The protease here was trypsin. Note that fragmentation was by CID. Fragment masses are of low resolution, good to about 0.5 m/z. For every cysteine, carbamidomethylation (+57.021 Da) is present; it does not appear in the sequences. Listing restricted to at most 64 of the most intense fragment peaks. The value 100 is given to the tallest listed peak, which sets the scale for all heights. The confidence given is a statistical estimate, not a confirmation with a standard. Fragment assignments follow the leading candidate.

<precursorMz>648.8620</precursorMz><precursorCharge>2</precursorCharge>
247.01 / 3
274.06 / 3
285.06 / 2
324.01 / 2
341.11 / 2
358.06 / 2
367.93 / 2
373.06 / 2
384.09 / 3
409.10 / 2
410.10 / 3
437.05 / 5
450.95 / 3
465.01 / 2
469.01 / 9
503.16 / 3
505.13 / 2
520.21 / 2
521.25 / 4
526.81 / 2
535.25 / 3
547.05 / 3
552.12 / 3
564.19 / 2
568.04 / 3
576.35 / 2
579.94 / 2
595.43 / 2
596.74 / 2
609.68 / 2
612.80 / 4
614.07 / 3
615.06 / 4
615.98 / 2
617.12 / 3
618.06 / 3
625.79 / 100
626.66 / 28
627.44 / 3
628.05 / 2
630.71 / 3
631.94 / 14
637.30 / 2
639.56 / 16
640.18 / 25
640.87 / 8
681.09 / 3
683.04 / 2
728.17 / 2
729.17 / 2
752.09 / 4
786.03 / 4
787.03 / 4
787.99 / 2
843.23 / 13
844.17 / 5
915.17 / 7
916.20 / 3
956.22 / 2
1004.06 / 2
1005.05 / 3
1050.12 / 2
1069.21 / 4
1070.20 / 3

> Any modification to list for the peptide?
No modification to report.

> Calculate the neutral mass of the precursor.
Taking the proton mass 1.00728 off the m/z and then multiplying by 2 gives 1295.709 Da.

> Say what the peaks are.
b3-NH3 at 324.01, y3 at 358.06, b4-NH3 at 437.05, y4-H2O at 469.01, b5-NH3 at 552.12, y5 at 615.06, parent-H2O 2+ at 639.56, y6 at 728.17, y7 at 843.23, y7 13C at 844.17

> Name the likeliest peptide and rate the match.
QVLIDLQENPK - 98%

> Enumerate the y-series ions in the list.
y3, y5, y6 and y7.